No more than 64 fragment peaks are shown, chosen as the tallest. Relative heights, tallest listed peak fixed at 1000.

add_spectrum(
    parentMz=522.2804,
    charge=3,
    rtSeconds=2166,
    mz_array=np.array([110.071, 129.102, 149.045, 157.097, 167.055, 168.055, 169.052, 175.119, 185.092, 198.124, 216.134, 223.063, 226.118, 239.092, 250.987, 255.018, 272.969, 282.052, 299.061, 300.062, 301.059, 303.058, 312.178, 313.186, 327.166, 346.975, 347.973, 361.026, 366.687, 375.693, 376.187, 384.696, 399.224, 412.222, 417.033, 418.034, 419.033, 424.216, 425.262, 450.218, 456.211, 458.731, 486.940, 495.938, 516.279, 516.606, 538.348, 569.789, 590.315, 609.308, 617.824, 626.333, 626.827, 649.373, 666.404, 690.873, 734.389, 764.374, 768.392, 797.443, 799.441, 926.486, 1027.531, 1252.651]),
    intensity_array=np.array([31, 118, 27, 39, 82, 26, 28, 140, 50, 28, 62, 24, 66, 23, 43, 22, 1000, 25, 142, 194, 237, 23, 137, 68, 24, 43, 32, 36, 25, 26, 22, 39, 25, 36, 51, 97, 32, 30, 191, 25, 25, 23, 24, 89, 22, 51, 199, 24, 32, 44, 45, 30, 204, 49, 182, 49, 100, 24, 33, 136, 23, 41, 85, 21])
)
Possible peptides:
* PSKPQTQ(deam)MQLIHR [0.99]
Modified residues: deamidation on Q7
Formula: C67H113N21O20S
Calculated monoisotopic mass: 1563.8191 Da
Precursor mass error: +0.1 ppm
Matched intensity: 45%
Order not fixed by the main ion series: P4-Q5
Identified fragments: imm(H) (110.071), b3 2+ (157.097), y1 (175.119), b2 (185.092), internal PQ-CO (198.124), internal SK (216.134), internal PQ (226.118), y2 (312.178), b3 (313.186), internal PQT (327.166), b7-H2O 2+ (375.693), b7-NH3 2+ (376.187), b7 2+ (384.696), y6 2+ (399.224), y3 (425.262), b8 2+ (450.218), internal PQTQ(deam) (456.211), precursor-H2O 3+ (516.279), precursor-NH3 3+ (516.606), y4 (538.348), y9-NH3 2+ (569.789), y10-H2O 2+ (617.824), y10 2+ (626.827), y5-NH3 (649.373), y5 (666.404), y11 2+ (690.873), y12 2+ (734.389), b7 (768.392), y6 (797.443), y7 (926.486), y8 (1027.531), y10 (1252.651)

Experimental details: Source organism: Homo sapiens. Fragmentation by HCD.